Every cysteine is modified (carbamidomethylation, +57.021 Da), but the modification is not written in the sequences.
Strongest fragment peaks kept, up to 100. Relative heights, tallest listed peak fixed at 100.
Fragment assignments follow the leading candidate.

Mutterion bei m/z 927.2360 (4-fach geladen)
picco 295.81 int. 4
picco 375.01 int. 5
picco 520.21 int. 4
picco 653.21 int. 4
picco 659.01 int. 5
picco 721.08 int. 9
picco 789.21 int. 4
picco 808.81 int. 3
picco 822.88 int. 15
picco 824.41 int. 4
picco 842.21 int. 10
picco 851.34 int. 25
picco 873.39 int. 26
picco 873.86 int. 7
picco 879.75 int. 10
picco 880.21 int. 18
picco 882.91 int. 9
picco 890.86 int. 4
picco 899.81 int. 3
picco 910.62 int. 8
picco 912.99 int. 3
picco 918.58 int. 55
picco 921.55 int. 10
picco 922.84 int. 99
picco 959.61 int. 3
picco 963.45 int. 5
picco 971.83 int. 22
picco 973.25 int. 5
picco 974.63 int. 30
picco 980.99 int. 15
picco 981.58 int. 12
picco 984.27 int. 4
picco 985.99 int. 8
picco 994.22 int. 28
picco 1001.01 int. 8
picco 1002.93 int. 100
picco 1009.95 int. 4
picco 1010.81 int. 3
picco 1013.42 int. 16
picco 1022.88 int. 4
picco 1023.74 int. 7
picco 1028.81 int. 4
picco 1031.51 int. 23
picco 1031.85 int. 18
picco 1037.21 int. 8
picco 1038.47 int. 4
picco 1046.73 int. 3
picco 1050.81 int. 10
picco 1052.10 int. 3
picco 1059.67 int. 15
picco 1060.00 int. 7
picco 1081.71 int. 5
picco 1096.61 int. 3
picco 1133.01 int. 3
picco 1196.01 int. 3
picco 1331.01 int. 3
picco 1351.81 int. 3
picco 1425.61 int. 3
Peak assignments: 822.88: y13^2 | 873.39: y14^2 +T | 974.63: y16^2 +TT | 1002.93: y17^2 +G | 1133.01: y19^2 +FL | 851.34: b17^2 | 880.21: b18^2 +G | 980.99: b20^2 +TT | 1031.85: b21^2 +T | 994.22: y17-H2O^2 | 1050.81: y18-H2O^2 | 921.55: b19-H2O^2 | 971.83: b20-H2O^2 | 1059.67: y18^2 or y28^3 | 922.84: precursor-H2O^4
Candidate peptides:
1) GSGITNMHGSTGDIIFLGTTTPQLEEVFFELTHR 60%
2) something unlisted 40%
Observed mass: 3704.915 Da

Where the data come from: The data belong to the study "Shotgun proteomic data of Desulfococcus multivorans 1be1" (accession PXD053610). Taxon: Desulfococcus multivorans DSM 2059. Experimental condition: strain: 1be1 (DSM 2059); material: cells; extract: whole-cell lysate, tryptic digest (soluble proteins, shotgun). The peptides come from proteins digested with trypsin. Instrument: Bruker Daltonics amaZon series. The fragment scans are low resolution (about ±0.5 m/z).